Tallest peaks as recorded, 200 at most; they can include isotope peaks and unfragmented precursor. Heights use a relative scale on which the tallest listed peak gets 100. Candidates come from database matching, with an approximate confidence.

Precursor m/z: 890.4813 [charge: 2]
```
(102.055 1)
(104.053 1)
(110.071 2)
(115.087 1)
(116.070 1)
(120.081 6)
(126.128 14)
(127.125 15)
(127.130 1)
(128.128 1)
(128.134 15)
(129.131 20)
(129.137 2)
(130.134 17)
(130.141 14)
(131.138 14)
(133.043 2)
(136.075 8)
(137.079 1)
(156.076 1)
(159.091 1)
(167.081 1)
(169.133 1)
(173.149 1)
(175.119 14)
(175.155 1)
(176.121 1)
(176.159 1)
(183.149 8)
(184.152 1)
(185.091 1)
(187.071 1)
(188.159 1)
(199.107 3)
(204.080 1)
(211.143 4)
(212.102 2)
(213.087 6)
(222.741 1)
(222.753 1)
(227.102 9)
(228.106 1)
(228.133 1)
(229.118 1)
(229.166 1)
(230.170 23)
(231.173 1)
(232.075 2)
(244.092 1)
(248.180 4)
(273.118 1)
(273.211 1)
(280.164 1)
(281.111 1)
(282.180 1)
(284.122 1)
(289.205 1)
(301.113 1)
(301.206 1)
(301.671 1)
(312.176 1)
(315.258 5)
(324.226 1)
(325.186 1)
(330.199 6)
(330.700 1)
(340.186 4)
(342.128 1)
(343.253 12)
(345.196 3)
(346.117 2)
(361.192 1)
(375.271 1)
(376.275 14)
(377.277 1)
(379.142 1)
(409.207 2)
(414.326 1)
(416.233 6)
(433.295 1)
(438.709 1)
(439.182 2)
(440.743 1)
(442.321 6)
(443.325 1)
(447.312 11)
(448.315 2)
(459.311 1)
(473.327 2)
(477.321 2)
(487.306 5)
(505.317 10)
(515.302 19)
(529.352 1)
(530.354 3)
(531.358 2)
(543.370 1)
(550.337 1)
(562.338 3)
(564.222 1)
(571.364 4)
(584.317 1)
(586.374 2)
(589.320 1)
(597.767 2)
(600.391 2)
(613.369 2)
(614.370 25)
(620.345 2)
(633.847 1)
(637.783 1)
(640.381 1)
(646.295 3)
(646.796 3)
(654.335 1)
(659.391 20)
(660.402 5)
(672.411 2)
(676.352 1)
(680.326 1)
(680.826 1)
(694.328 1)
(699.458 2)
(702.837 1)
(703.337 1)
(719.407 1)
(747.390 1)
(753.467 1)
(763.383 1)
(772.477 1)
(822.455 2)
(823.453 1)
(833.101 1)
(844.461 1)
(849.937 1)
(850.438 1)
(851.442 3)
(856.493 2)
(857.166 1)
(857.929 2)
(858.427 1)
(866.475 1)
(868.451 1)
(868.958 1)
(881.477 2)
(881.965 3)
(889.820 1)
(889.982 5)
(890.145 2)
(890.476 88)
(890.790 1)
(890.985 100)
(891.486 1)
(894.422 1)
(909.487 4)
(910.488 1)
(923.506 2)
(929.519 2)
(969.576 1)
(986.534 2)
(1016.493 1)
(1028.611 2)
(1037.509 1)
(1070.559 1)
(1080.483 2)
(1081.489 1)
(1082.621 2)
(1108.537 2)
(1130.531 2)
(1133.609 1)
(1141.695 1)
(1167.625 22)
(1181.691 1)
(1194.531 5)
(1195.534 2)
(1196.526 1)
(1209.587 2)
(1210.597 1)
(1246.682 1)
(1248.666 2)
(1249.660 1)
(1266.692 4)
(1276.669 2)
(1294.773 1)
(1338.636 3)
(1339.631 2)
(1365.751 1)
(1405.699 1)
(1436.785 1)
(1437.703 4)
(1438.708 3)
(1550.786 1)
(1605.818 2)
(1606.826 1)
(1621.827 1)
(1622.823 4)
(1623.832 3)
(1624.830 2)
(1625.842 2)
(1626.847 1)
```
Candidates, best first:
  [TMT6plex]-IVETAGEGFLLMDR, 0.99
Modified residues: a TMT 6/10/11-plex tag on the N-terminus
Theoretical neutral mass: 1778.9440 Da
Backbone bonds with an ion: 10 of 13
Observed mass: 1778.948 Da
Matched peaks:
102.055: immonium E
104.053: immonium M
120.081: immonium F
126.128: reporter ion
127.125: reporter ion
127.130: reporter ion
128.128: reporter ion
128.134: reporter ion
129.131: reporter ion
129.137: reporter ion
130.134: reporter ion
130.141: reporter ion
131.138: reporter ion
175.119: y1
176.121: y1 isotope
230.170: intact tag
231.173: intact tag isotope
273.118: y2-NH3
315.258: a1
343.253: b1
414.326: a2
442.321: b2
443.325: b2 isotope
543.370: a3
571.364: b3
672.411: b4
851.442: y7
881.477: prec-H2O²⁺
881.965: prec-NH3²⁺
890.476: prec²⁺
890.985: prec²⁺ isotope
891.486: prec²⁺ 2nd isotope
929.519: b7
986.534: b8
1037.509: y9
1108.537: y10
1133.609: b9
1209.587: y11
1210.597: y11 isotope
1246.682: b10
1338.636: y12
1339.631: y12 isotope
1437.703: y13
1438.708: y13 isotope
Probable co-eluting peptide: [TMT6plex]-DAVVPFGFVDEK[TMT6plex] (2+), giving y1 376.275, b2 416.233, y2 505.317, b3 515.302, b4 614.370, y3 620.345, y4 719.407, y5 866.475, y6 923.506, y8 1167.625, y9 1266.692, b10 1276.669, y10 1365.751

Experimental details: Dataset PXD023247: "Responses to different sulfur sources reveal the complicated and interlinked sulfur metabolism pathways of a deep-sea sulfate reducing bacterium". Sample from Oceanidesulfovibrio marinus. Sample details: run type: fraction series; strain: CS1; material: cells. enzyme=trypsin. The fragmentation method was HCD, and the measurements were made on Q Exactive Plus.